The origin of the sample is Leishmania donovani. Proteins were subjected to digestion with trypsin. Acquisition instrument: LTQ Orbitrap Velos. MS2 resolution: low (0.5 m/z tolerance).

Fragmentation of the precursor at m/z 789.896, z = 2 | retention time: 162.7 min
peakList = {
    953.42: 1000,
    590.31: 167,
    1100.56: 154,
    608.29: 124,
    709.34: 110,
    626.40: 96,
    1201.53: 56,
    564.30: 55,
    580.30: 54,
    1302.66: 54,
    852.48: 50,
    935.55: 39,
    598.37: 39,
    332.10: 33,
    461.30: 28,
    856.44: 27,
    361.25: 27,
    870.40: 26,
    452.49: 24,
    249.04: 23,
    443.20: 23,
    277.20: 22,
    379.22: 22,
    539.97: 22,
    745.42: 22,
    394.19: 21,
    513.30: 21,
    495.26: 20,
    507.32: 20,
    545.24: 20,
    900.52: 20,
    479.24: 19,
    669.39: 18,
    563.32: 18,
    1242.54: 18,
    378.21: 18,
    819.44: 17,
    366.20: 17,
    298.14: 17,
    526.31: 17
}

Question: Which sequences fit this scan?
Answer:
* YLTTFPFPYMNGK, probability 99%

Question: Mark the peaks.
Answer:
709.34  y6
856.44  y7
953.42  y8
1100.56  y9
1201.53  y10
1302.66  y11
277.20  b2
378.21  b3
479.24  b4
626.40  b5
870.40  b7
935.55  y8-18
361.25  b3-17
461.30  b4-18
608.29  b5-18
852.48  b7-18
598.37  a5

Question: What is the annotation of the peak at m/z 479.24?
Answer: Identity of m/z 479.24: b4 - the first 4 residues (YLTT), charge 1+.